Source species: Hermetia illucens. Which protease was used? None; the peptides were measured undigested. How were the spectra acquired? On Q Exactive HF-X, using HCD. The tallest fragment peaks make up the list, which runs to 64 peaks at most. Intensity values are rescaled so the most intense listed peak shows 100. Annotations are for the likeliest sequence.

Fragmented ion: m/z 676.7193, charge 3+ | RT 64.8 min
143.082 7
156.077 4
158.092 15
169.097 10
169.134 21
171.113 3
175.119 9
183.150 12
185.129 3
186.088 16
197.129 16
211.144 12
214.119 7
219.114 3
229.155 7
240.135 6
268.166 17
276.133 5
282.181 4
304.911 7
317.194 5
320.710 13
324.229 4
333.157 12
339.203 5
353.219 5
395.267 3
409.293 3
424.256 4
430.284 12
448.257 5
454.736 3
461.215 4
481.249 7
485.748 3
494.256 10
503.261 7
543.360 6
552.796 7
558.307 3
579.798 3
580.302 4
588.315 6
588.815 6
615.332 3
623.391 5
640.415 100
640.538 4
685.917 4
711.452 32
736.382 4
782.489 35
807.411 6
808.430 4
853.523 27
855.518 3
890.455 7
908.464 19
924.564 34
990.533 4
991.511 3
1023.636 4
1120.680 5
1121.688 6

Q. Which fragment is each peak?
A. y1 +R 175.119; y3 +AA 317.194; y4 +I 430.284; y5 +I 543.360; y6 +P 640.415; y6²⁺ 320.710; y7 +A 711.452; y8 +A 782.489; y9 +A 853.523; y10 +A 924.564; y11 +V 1023.636; y12 +P 1120.680; b2 +NA 186.088; b3 +F 333.157; b4 +Q 461.215; b6 +KF 736.382; b7 +A 807.411; b8 +T 908.464; b8²⁺ 454.736; b9²⁺ +P 503.261; b10²⁺ +V 552.796; b11²⁺ +A 588.315; y6-NH3 623.391; b8-H2O 890.455; b9-H2O²⁺ 494.256; b11-NH3²⁺ 579.798; a2 158.092; int(AA) 143.082; int(AP) 169.097; int(PV-CO) 169.134; int(VA) 171.113; int(PI-CO) 183.150; int(IA) 185.129; int(PV) 197.129; int(PI) 211.144; int(AAA) 214.119; int(AF) 219.114; int(AAP) 240.135; int(PVA) 268.166; int(FQ) 276.133; int(API) 282.181; int(PII) 324.229; int(PVAA) 339.203; int(AAPI) 353.219; int(APII) 395.267; int(KFAT) 448.257; b11²⁺ 13C 588.815; y12 13C 1121.688

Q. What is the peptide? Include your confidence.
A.
1) NAFQKFATPVAAAAPIIAAR | very strong, 99%

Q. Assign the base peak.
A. The peak at m/z 640.415 comes from y6, that is, the last 6 residues (PIIAAR), charge 1+.

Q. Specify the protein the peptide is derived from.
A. Calphotin-like (HERILL_LOCUS5707, A0A7R8UL47), residues 46 to 65.